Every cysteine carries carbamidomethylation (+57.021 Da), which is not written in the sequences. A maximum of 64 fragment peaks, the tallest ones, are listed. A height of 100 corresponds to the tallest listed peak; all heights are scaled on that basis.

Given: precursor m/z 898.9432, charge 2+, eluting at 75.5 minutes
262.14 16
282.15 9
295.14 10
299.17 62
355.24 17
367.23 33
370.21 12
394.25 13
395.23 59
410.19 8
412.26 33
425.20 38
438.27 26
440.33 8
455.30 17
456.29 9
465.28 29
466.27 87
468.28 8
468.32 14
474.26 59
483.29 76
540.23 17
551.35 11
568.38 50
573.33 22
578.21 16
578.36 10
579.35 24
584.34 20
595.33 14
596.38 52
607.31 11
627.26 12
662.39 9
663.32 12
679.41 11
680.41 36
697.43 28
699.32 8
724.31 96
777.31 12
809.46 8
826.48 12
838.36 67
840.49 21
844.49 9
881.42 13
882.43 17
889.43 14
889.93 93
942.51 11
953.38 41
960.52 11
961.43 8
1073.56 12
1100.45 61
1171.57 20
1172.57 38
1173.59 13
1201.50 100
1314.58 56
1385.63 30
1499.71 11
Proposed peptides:
1) QGLLALTFDNPSDYDK (confidence 99%)
Modified residues: none
Precursor mass error: +5.0 ppm
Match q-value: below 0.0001
Measured neutral mass: 1795.872 Da
Residues the ladder does not order: Q1-L3, D15-K16
Labelled peaks: [(262.14, "y2"), (282.15, "b3-NH3"), (299.17, "b3"), (355.24, "GLLA internal"), (394.25, "b4-H2O"), (395.23, "b4-NH3"), (412.26, "b4"), (425.20, "y3"), (455.30, "a5"), (465.28, "b5-H2O"), (466.27, "b5-NH3"), (483.29, "b5"), (540.23, "y4"), (568.38, "a6"), (578.21, "PSDYD internal"), (578.36, "b6-H2O"), (579.35, "b6-NH3"), (596.38, "b6"), (627.26, "y5"), (679.41, "b7-H2O"), (697.43, "b7"), (724.31, "y6"), (826.48, "b8-H2O"), (838.36, "y7"), (844.49, "b8"), (889.93, "precursor-H2O²⁺"), (953.38, "y8"), (1073.56, "b10"), (1100.45, "y9"), (1201.50, "y10"), (1314.58, "y11"), (1385.63, "y12")]

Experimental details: Material from Adineta vaga was analysed. Sample conditions: material: whole animal soluble protein extract. Proteins were digested with trypsin. Spectrometer: timsTOF Pro.